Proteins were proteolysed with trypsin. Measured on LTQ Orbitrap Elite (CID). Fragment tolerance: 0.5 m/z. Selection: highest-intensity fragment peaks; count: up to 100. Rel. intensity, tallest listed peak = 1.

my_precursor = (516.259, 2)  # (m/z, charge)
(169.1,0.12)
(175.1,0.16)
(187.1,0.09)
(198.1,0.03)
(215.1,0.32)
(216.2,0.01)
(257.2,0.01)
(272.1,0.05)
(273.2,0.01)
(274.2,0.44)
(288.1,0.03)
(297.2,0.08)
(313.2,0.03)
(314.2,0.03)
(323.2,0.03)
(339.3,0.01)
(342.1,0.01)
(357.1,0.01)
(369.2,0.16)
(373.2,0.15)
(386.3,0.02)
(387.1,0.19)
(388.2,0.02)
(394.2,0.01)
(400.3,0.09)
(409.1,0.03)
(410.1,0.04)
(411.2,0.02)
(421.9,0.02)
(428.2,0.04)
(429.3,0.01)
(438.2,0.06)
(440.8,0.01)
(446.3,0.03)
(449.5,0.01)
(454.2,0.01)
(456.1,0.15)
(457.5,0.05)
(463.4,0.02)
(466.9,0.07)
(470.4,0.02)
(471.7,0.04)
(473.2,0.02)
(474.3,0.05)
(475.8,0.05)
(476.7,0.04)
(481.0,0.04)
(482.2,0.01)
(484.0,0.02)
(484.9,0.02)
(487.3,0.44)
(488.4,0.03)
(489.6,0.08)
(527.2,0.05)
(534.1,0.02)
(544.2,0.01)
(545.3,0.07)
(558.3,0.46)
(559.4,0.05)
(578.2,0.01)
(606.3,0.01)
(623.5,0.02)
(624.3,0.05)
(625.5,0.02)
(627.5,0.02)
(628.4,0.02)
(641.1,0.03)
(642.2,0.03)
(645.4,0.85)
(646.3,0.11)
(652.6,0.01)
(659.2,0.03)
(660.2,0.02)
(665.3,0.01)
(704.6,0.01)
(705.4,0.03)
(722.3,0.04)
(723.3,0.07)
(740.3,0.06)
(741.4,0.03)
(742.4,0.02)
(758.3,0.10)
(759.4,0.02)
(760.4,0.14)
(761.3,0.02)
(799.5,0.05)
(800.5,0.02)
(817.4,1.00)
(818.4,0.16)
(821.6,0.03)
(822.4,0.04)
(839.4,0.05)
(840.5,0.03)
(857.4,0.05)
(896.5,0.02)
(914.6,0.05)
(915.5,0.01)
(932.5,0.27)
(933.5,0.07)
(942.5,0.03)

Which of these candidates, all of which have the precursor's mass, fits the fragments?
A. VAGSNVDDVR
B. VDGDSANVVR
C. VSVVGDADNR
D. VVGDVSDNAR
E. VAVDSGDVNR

Best fit: B

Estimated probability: 99%
Fragment ions: 175.1 y1+ | 187.1 a2+ | 215.1 b2+ | 272.1 b3+ | 274.2 y2+ | 369.2 b4-H2O+ | 373.2 y3+ | 387.1 b4+ | 388.2 b4+ iso1 | 400.3 y8-H2O++ | 456.1 b5-H2O+ | 474.3 b5+ | 487.3 y4+ | 488.4 y4+ iso1 | 527.2 b6-H2O+ | 545.3 b6+ | 558.3 y5+ | 559.4 y5+ iso1 | 645.4 y6+ | 646.3 y6+ iso1 | 659.2 b7+ | 660.2 b7+ iso1 | 740.3 b8-H2O+ | 758.3 b8+ | 759.4 b8+ iso1 | 760.4 y7+ | 761.3 y7+ iso1 | 799.5 y8-H2O+ | 817.4 y8+ | 818.4 y8+ iso1 | 839.4 b9-H2O+ | 857.4 b9+ | 932.5 y9+ | 933.5 y9+ iso1